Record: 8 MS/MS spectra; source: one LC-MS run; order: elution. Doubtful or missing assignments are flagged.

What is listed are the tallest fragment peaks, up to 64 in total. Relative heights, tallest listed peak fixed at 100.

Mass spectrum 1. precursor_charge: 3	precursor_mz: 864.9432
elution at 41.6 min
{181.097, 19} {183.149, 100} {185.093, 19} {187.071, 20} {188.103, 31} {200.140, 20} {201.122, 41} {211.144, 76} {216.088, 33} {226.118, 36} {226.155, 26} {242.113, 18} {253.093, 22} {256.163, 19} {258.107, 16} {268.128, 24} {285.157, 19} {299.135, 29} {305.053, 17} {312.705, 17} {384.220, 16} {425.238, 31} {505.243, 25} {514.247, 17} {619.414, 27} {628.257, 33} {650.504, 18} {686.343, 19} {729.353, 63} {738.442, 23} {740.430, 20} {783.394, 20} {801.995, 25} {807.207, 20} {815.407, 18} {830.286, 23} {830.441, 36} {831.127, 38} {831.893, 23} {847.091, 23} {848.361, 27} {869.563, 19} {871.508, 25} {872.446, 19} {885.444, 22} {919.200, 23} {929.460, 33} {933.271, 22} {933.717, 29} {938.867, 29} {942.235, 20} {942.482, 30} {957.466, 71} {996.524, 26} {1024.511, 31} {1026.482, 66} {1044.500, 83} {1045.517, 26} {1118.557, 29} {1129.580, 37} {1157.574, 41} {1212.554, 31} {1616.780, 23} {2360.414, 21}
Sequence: no confident match

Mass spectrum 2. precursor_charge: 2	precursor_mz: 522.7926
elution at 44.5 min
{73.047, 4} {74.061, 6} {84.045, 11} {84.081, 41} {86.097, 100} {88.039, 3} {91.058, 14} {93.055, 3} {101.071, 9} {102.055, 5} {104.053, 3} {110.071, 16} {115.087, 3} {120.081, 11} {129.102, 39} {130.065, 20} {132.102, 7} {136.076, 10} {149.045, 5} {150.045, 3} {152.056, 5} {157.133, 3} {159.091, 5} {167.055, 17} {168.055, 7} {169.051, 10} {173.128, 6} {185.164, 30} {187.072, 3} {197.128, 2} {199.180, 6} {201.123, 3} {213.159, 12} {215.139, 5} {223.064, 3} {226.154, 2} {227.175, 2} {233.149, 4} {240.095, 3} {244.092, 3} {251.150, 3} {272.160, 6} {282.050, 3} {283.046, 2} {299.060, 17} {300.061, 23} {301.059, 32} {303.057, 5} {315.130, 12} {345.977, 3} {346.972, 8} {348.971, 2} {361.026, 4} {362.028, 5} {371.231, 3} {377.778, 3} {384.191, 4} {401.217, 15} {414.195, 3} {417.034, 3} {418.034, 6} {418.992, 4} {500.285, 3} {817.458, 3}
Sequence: none found

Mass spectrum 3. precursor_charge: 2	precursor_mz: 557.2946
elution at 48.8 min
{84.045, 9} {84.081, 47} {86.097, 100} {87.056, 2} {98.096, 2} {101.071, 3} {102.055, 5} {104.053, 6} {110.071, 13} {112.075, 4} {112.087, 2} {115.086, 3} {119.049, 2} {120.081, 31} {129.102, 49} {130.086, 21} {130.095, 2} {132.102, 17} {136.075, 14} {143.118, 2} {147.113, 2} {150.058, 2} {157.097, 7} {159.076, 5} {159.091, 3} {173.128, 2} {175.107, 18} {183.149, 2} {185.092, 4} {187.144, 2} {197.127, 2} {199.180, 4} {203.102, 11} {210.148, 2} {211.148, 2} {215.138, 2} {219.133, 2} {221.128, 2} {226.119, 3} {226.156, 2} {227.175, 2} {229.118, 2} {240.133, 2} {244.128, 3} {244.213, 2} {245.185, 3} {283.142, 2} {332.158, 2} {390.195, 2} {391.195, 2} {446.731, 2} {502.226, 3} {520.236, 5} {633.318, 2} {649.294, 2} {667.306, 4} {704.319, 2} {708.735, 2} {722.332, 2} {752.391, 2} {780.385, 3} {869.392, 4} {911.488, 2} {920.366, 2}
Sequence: TTFDKEFLL - 70% / other - 30%
Peak labels:
{84.045, 9}[immonium E-H2O] {84.081, 47}[immonium K-NH3] {86.097, 100}[immonium L/I] {87.056, 2}[unassigned] {98.096, 2}[unassigned] {101.071, 3}[unassigned] {102.055, 5}[immonium E] {104.053, 6}[unassigned] {110.071, 13}[unassigned] {112.075, 4}[unassigned] {112.087, 2}[unassigned] {115.086, 3}[unassigned] {119.049, 2}[unassigned] {120.081, 31}[immonium F] {129.102, 49}[unassigned] {130.086, 21}[unassigned] {130.095, 2}[unassigned] {132.102, 17}[y1] {136.075, 14}[unassigned] {143.118, 2}[unassigned] {147.113, 2}[unassigned] {150.058, 2}[unassigned] {157.097, 7}[unassigned] {159.076, 5}[unassigned] {159.091, 3}[unassigned] {173.128, 2}[unassigned] {175.107, 18}[a2] {183.149, 2}[unassigned] {185.092, 4}[b2-H2O] {187.144, 2}[unassigned] {197.127, 2}[unassigned] {199.180, 4}[unassigned] {203.102, 11}[b2] {210.148, 2}[unassigned] {211.148, 2}[unassigned] {215.138, 2}[unassigned] {219.133, 2}[unassigned] {221.128, 2}[unassigned] {226.119, 3}[unassigned] {226.156, 2}[unassigned] {227.175, 2}[y2-H2O] {229.118, 2}[unassigned] {240.133, 2}[unassigned] {244.128, 3}[int(DK)] {244.213, 2}[unassigned] {245.185, 3}[y2] {283.142, 2}[unassigned] {332.158, 2}[b3-H2O] {390.195, 2}[unassigned] {391.195, 2}[int(FDK)] {446.731, 2}[unassigned] {502.226, 3}[unassigned] {520.236, 5}[int(FDKE)] {633.318, 2}[unassigned] {649.294, 2}[unassigned] {667.306, 4}[unassigned] {704.319, 2}[b6-H2O] {708.735, 2}[unassigned] {722.332, 2}[b6] {752.391, 2}[unassigned] {780.385, 3}[unassigned] {869.392, 4}[b7] {911.488, 2}[y7] {920.366, 2}[unassigned]

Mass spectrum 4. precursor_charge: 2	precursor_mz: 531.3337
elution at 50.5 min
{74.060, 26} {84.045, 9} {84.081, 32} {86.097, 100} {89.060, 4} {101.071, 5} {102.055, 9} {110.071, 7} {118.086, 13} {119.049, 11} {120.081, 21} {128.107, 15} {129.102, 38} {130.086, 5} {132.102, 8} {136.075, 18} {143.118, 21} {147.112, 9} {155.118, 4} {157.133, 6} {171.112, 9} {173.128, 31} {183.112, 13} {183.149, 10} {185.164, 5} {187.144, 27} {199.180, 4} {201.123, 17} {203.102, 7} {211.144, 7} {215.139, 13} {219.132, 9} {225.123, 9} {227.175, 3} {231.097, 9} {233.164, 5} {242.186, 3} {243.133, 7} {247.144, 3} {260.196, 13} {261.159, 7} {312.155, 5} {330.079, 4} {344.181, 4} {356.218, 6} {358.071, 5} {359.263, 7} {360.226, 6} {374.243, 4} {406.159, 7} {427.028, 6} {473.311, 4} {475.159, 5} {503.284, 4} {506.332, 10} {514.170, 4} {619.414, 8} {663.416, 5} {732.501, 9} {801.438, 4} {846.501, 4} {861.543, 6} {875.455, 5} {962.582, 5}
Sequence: VTEIIFVLK - 99%
Peak labels:
{74.060, 26}[immonium T] {84.045, 9}[immonium E-H2O] {84.081, 32}[immonium K-NH3] {86.097, 100}[immonium L/I] {89.060, 4}[unassigned] {101.071, 5}[unassigned] {102.055, 9}[immonium E] {110.071, 7}[unassigned] {118.086, 13}[unassigned] {119.049, 11}[unassigned] {120.081, 21}[immonium F] {128.107, 15}[unassigned] {129.102, 38}[y1-H2O] {130.086, 5}[y1-NH3] {132.102, 8}[unassigned] {136.075, 18}[unassigned] {143.118, 21}[unassigned] {147.112, 9}[y1] {155.118, 4}[unassigned] {157.133, 6}[unassigned] {171.112, 9}[unassigned] {173.128, 31}[a2] {183.112, 13}[b2-H2O] {183.149, 10}[unassigned] {185.164, 5}[unassigned] {187.144, 27}[unassigned] {199.180, 4}[unassigned] {201.123, 17}[b2] {203.102, 7}[unassigned] {211.144, 7}[unassigned] {215.139, 13}[unassigned] {219.132, 9}[unassigned] {225.123, 9}[unassigned] {227.175, 3}[unassigned] {231.097, 9}[unassigned] {233.164, 5}[unassigned] {242.186, 3}[y2-H2O] {243.133, 7}[unassigned] {247.144, 3}[unassigned] {260.196, 13}[y2] {261.159, 7}[unassigned] {312.155, 5}[b3-H2O] {330.079, 4}[unassigned] {344.181, 4}[int(TEI)] {356.218, 6}[int(EII)] {358.071, 5}[unassigned] {359.263, 7}[y3] {360.226, 6}[int(IFV)] {374.243, 4}[int(IIF)] {406.159, 7}[unassigned] {427.028, 6}[unassigned] {473.311, 4}[int(IIFV)] {475.159, 5}[unassigned] {503.284, 4}[int(EIIF)] {506.332, 10}[y4] {514.170, 4}[unassigned] {619.414, 8}[y5] {663.416, 5}[unassigned] {732.501, 9}[y6] {801.438, 4}[unassigned] {846.501, 4}[unassigned] {861.543, 6}[y7] {875.455, 5}[unassigned] {962.582, 5}[y8]

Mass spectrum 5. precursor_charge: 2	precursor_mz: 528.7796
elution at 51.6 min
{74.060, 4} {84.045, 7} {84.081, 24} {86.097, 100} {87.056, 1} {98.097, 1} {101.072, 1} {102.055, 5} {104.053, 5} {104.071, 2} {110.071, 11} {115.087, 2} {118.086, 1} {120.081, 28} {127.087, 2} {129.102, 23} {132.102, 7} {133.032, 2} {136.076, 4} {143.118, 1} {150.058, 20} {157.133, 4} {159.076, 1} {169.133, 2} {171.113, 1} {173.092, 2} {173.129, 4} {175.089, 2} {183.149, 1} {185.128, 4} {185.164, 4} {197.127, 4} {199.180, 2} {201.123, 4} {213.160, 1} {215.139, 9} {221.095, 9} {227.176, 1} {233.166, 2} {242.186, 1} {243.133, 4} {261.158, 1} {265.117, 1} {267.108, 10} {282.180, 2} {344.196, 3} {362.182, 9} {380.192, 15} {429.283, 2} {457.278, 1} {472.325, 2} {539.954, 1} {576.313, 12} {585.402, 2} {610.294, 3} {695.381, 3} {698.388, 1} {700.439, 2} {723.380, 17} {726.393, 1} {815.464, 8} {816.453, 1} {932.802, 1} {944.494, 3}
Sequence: HEIPVFIAM - 99%
Peak labels:
{74.060, 4}[unassigned] {84.045, 7}[immonium E-H2O] {84.081, 24}[unassigned] {86.097, 100}[immonium L/I] {87.056, 1}[unassigned] {98.097, 1}[unassigned] {101.072, 1}[unassigned] {102.055, 5}[immonium E] {104.053, 5}[immonium M] {104.071, 2}[unassigned] {110.071, 11}[immonium H] {115.087, 2}[unassigned] {118.086, 1}[unassigned] {120.081, 28}[immonium F] {127.087, 2}[unassigned] {129.102, 23}[unassigned] {132.102, 7}[unassigned] {133.032, 2}[unassigned] {136.076, 4}[unassigned] {143.118, 1}[unassigned] {150.058, 20}[y1] {157.133, 4}[int(IA-CO)] {159.076, 1}[unassigned] {169.133, 2}[int(PV-CO)] {171.113, 1}[unassigned] {173.092, 2}[unassigned] {173.129, 4}[unassigned] {175.089, 2}[unassigned] {183.149, 1}[unassigned] {185.128, 4}[int(IA)] {185.164, 4}[unassigned] {197.127, 4}[int(PV)] {199.180, 2}[unassigned] {201.123, 4}[unassigned] {213.160, 1}[unassigned] {215.139, 9}[int(EI-CO)] {221.095, 9}[y2] {227.176, 1}[unassigned] {233.166, 2}[int(FI-CO)] {242.186, 1}[unassigned] {243.133, 4}[int(EI)] {261.158, 1}[int(FI)] {265.117, 1}[unassigned] {267.108, 10}[b2] {282.180, 2}[unassigned] {344.196, 3}[int(PVF)] {362.182, 9}[b3-H2O] {380.192, 15}[b3] {429.283, 2}[unassigned] {457.278, 1}[int(IPVF)] {472.325, 2}[unassigned] {539.954, 1}[unassigned] {576.313, 12}[b5] {585.402, 2}[unassigned] {610.294, 3}[unassigned] {695.381, 3}[a6] {698.388, 1}[unassigned] {700.439, 2}[unassigned] {723.380, 17}[b6] {726.393, 1}[unassigned] {815.464, 8}[unassigned] {816.453, 1}[unassigned] {932.802, 1}[unassigned] {944.494, 3}[unassigned]

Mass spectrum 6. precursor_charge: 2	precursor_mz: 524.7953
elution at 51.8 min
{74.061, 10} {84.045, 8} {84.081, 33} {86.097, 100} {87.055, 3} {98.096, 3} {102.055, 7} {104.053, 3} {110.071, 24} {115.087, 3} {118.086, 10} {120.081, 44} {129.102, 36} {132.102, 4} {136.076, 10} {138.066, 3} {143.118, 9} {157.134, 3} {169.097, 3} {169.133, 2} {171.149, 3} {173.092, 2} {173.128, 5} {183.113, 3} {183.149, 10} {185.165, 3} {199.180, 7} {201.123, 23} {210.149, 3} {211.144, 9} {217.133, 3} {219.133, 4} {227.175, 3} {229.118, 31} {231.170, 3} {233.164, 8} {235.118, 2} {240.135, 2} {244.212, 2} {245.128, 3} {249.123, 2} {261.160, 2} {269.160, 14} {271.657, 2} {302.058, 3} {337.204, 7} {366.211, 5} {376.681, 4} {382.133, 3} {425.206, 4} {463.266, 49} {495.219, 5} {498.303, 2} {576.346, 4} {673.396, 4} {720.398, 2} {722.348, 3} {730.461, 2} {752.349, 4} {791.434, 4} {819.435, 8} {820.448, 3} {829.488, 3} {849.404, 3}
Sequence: VEFPLPPHL - 99%
Peak labels:
{74.061, 10}[unassigned] {84.045, 8}[immonium E-H2O] {84.081, 33}[unassigned] {86.097, 100}[immonium L/I] {87.055, 3}[unassigned] {98.096, 3}[unassigned] {102.055, 7}[immonium E] {104.053, 3}[unassigned] {110.071, 24}[immonium H] {115.087, 3}[unassigned] {118.086, 10}[unassigned] {120.081, 44}[immonium F] {129.102, 36}[unassigned] {132.102, 4}[y1] {136.076, 10}[unassigned] {138.066, 3}[unassigned] {143.118, 9}[unassigned] {157.134, 3}[unassigned] {169.097, 3}[unassigned] {169.133, 2}[unassigned] {171.149, 3}[unassigned] {173.092, 2}[unassigned] {173.128, 5}[unassigned] {183.113, 3}[unassigned] {183.149, 10}[int(PL-CO)] {185.165, 3}[unassigned] {199.180, 7}[unassigned] {201.123, 23}[a2] {210.149, 3}[unassigned] {211.144, 9}[int(PL)] {217.133, 3}[int(FP-CO)] {219.133, 4}[unassigned] {227.175, 3}[unassigned] {229.118, 31}[b2] {231.170, 3}[unassigned] {233.164, 8}[unassigned] {235.118, 2}[int(PH)] {240.135, 2}[unassigned] {244.212, 2}[unassigned] {245.128, 3}[int(FP)] {249.123, 2}[unassigned] {261.160, 2}[unassigned] {269.160, 14}[y2] {271.657, 2}[unassigned] {302.058, 3}[unassigned] {337.204, 7}[y6^2] {366.211, 5}[y3] {376.681, 4}[unassigned] {382.133, 3}[unassigned] {425.206, 4}[unassigned] {463.266, 49}[y4] {495.219, 5}[unassigned] {498.303, 2}[unassigned] {576.346, 4}[y5] {673.396, 4}[y6] {720.398, 2}[unassigned] {722.348, 3}[unassigned] {730.461, 2}[unassigned] {752.349, 4}[unassigned] {791.434, 4}[unassigned] {819.435, 8}[unassigned] {820.448, 3}[unassigned] {829.488, 3}[unassigned] {849.404, 3}[unassigned]

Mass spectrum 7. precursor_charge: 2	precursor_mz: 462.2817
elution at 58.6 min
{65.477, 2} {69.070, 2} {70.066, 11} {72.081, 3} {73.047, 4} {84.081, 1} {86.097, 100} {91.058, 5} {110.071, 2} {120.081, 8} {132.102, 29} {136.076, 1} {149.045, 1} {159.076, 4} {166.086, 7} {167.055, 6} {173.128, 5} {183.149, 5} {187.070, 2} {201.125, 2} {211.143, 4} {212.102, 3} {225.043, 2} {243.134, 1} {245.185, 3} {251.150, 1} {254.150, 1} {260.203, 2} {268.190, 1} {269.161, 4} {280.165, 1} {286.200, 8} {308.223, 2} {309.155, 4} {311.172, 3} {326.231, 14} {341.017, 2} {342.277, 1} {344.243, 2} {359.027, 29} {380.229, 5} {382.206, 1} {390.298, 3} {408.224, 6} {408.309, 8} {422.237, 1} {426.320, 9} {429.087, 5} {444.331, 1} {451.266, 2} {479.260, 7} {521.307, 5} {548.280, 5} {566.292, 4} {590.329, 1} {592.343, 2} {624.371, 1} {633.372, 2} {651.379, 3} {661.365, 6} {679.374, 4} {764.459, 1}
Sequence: NPVPASLLL - 80% / LPPNVASLI - 15%
Peak labels, assuming the first:
{65.477, 2}[unassigned] {69.070, 2}[unassigned] {70.066, 11}[immonium P] {72.081, 3}[immonium V] {73.047, 4}[unassigned] {84.081, 1}[unassigned] {86.097, 100}[immonium L/I] {91.058, 5}[unassigned] {110.071, 2}[unassigned] {120.081, 8}[unassigned] {132.102, 29}[y1] {136.076, 1}[unassigned] {149.045, 1}[unassigned] {159.076, 4}[int(AS)] {166.086, 7}[unassigned] {167.055, 6}[unassigned] {173.128, 5}[int(SL-CO)] {183.149, 5}[unassigned] {187.070, 2}[unassigned] {201.125, 2}[int(SL)] {211.143, 4}[unassigned] {212.102, 3}[b2] {225.043, 2}[unassigned] {243.134, 1}[unassigned] {245.185, 3}[y2] {251.150, 1}[unassigned] {254.150, 1}[unassigned] {260.203, 2}[unassigned] {268.190, 1}[unassigned] {269.161, 4}[unassigned] {280.165, 1}[unassigned] {286.200, 8}[unassigned] {308.223, 2}[unassigned] {309.155, 4}[unassigned] {311.172, 3}[b3] {326.231, 14}[unassigned] {341.017, 2}[unassigned] {342.277, 1}[unassigned] {344.243, 2}[unassigned] {359.027, 29}[unassigned] {380.229, 5}[a4] {382.206, 1}[unassigned] {390.298, 3}[unassigned] {408.224, 6}[b4] {408.309, 8}[unassigned] {422.237, 1}[unassigned] {426.320, 9}[unassigned] {429.087, 5}[unassigned] {444.331, 1}[unassigned] {451.266, 2}[a5] {479.260, 7}[b5] {521.307, 5}[unassigned] {548.280, 5}[b6-H2O] {566.292, 4}[b6] {590.329, 1}[unassigned] {592.343, 2}[unassigned] {624.371, 1}[unassigned] {633.372, 2}[unassigned] {651.379, 3}[a7] {661.365, 6}[b7-H2O] {679.374, 4}[b7] {764.459, 1}[unassigned]

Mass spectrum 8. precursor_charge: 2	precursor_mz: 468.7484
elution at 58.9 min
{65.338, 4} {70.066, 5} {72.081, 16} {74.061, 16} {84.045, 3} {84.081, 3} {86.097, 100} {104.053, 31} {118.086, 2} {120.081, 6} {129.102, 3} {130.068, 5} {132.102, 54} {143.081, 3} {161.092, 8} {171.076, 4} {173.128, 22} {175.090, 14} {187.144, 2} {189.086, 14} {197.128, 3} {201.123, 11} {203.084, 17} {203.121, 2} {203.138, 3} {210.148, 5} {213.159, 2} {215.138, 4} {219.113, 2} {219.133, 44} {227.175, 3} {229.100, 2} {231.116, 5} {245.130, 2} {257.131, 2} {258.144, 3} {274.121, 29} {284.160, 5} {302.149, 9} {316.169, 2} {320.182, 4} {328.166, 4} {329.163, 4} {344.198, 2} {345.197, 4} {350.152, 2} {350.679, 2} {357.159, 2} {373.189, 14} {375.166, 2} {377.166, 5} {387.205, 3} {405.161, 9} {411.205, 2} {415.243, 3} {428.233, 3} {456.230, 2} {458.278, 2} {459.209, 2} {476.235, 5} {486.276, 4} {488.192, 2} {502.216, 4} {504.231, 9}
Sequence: MAAMVLTSL - 99%
Peak labels:
{65.338, 4}[unassigned] {70.066, 5}[unassigned] {72.081, 16}[immonium V] {74.061, 16}[immonium T] {84.045, 3}[unassigned] {84.081, 3}[unassigned] {86.097, 100}[immonium L/I] {104.053, 31}[immonium M] {118.086, 2}[unassigned] {120.081, 6}[unassigned] {129.102, 3}[unassigned] {130.068, 5}[unassigned] {132.102, 54}[y1] {143.081, 3}[int(AA)] {161.092, 8}[int(TS-CO)] {171.076, 4}[int(TS-H2O)] {173.128, 22}[unassigned] {175.090, 14}[a2] {187.144, 2}[int(LT-CO)] {189.086, 14}[int(TS)] {197.128, 3}[int(LT-H2O)] {201.123, 11}[y2-H2O] {203.084, 17}[b2] {203.121, 2}[int(MV-CO)] {203.138, 3}[unassigned] {210.148, 5}[unassigned] {213.159, 2}[int(VL)] {215.138, 4}[int(LT)] {219.113, 2}[unassigned] {219.133, 44}[y2] {227.175, 3}[unassigned] {229.100, 2}[unassigned] {231.116, 5}[int(MV)] {245.130, 2}[unassigned] {257.131, 2}[unassigned] {258.144, 3}[unassigned] {274.121, 29}[b3] {284.160, 5}[unassigned] {302.149, 9}[unassigned] {316.169, 2}[unassigned] {320.182, 4}[y3] {328.166, 4}[unassigned] {329.163, 4}[unassigned] {344.198, 2}[int(MVL)] {345.197, 4}[unassigned] {350.152, 2}[unassigned] {350.679, 2}[unassigned] {357.159, 2}[unassigned] {373.189, 14}[int(AAMV)] {375.166, 2}[unassigned] {377.166, 5}[a4] {387.205, 3}[unassigned] {405.161, 9}[b4] {411.205, 2}[unassigned] {415.243, 3}[unassigned] {428.233, 3}[unassigned] {456.230, 2}[unassigned] {458.278, 2}[unassigned] {459.209, 2}[unassigned] {476.235, 5}[a5] {486.276, 4}[unassigned] {488.192, 2}[unassigned] {502.216, 4}[unassigned] {504.231, 9}[b5]

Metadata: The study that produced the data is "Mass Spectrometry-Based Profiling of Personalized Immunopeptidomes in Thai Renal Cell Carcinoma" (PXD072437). Sample origin: Homo sapiens. Tissue pulverised and lysed; HLA class I complexes immunopurified with W6/32 antibody on Protein G; peptides eluted in 10% acetic acid; offline RP-HPLC into 11 pooled fractions; nano LC-MS/MS on Q Exactive, label-free. Conditions of this sample: material: kidney tumour tissue; clinical group: renal cell carcinoma; extract: HLA class I immunopeptides (W6/32 immunoprecipitation); fraction: 7. Undigested sample; no protease applied. The instrument used was Q Exactive HF.